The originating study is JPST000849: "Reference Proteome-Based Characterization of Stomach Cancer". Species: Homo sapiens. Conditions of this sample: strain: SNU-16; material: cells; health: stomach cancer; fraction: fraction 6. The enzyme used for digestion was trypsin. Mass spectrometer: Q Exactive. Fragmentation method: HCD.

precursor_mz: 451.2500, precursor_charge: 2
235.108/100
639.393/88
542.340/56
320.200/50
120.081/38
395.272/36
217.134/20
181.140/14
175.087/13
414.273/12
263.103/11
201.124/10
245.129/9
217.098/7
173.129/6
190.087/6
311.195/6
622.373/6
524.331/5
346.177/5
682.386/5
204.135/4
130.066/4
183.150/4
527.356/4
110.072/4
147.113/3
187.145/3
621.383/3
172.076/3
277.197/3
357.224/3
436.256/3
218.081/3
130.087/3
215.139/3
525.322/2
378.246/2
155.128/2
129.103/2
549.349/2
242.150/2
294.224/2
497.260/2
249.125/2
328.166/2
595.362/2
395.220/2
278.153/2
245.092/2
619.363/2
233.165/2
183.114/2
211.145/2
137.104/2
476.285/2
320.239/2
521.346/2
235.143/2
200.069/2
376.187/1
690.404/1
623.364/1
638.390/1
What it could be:
1. DFPFTIR[Label:13C(6)] (confidence 99%)
Mods: a heavy SILAC label on R7 | Calculated mass: 900.4801 Da | Bonds covered: 5 of 6 | Source protein: Polyribonucleotide nucleotidyltransferase 1, mitochondrial (PNPT1, Q8TCS8) | Species: Homo sapiens
Annotated peaks:
| m/z | ion |
|---|---|
| 181.140 | y1 |
| 294.224 | y2 |
| 395.272 | y3 |
| 542.340 | y4 |
| 639.393 | y5 |
| 320.200 | y5++ |
| 263.103 | b2 |
| 277.197 | y2-NH3 |
| 378.246 | y3-NH3 |
| 524.331 | y4-H2O |
| 621.383 | y5-H2O |
| 622.373 | y5-NH3 |
| 311.195 | y5-H2O++ |
| 245.092 | b2-H2O |
| 235.108 | a2 |
| 187.145 | internal TI-CO |
| 215.139 | internal TI |
| 217.134 | internal FP-CO |
| 245.129 | internal FP |
| 249.125 | internal FT |
| 328.166 | internal PFT-H2O |
| 346.177 | internal PFT |
| 120.081 | imm(F) |